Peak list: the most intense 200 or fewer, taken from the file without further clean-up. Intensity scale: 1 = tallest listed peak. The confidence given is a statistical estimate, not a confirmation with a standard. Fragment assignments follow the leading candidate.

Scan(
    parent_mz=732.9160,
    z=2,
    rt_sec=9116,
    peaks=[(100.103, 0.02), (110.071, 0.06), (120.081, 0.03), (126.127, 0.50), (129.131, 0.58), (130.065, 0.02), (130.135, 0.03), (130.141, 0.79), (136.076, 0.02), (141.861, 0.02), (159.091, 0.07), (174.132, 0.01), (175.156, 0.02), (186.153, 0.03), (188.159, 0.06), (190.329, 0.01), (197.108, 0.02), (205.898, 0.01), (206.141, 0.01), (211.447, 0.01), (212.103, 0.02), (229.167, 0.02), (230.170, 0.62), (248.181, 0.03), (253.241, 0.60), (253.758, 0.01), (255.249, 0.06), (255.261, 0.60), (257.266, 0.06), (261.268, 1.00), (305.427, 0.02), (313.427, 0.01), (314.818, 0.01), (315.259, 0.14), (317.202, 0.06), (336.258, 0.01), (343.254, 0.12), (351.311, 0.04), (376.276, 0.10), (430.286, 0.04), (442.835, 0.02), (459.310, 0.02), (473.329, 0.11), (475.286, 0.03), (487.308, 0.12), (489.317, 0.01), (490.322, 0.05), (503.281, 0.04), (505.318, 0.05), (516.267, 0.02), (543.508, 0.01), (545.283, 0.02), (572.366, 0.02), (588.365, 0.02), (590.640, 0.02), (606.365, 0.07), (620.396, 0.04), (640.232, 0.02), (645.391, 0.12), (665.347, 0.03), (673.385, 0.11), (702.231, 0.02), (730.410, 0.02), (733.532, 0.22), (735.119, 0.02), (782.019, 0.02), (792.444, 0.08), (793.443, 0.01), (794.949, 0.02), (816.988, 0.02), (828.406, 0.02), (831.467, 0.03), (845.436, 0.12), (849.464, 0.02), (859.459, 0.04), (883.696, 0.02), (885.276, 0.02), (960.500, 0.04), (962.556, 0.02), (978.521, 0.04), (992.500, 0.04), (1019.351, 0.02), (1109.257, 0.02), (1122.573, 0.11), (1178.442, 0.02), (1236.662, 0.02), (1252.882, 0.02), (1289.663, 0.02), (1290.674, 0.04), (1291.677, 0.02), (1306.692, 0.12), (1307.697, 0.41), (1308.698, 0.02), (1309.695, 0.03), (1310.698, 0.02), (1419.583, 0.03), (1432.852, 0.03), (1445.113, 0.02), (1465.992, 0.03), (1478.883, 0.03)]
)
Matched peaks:
y(1)+ +K(tmt)	376.28
y(2)+ +P	473.33
y(3)+ +F	620.40
y(5)+ +ND	849.46
y(6)+ +L	962.56
b(1)+ +(tmt)-S	317.20
b(2)+ +W	503.28
b(4)+ +LN	730.41
b(5)+ +D	845.44
b(6)+ +F	992.50
b(5)-NH3+	828.41
a(2)+	475.29
a(3)+	588.37
F immonium	120.08
W immonium	159.09
tag ion	230.17
reporter	126.13
reporter	129.13
reporter	130.14
reporter	130.14
Proposed sequence: (tmt)-SWLNDFPK(tmt)
Reliability: very likely
Not ruled out: n/a
Modified residues: a TMT 6/10/11-plex tag on the N-terminus and a TMT 6/10/11-plex tag on K8
Monoisotopic mass: 1463.8178 Da
Backbone bonds with an ion: 7 of 7
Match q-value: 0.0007
Observed mass: 1463.817 Da

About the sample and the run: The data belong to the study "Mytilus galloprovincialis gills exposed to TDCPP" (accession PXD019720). Derived from Mytilus galloprovincialis. The sample: run type: fraction series; material: gills; mixed conditions: control, solvent control (acetone) and TDCPP 10 µg/L at 7 and 28 days; extract: high pH reversed-phase peptide fraction; fraction: fraction 7. Digestion enzyme: trypsin. Measured on LTQ Orbitrap Elite.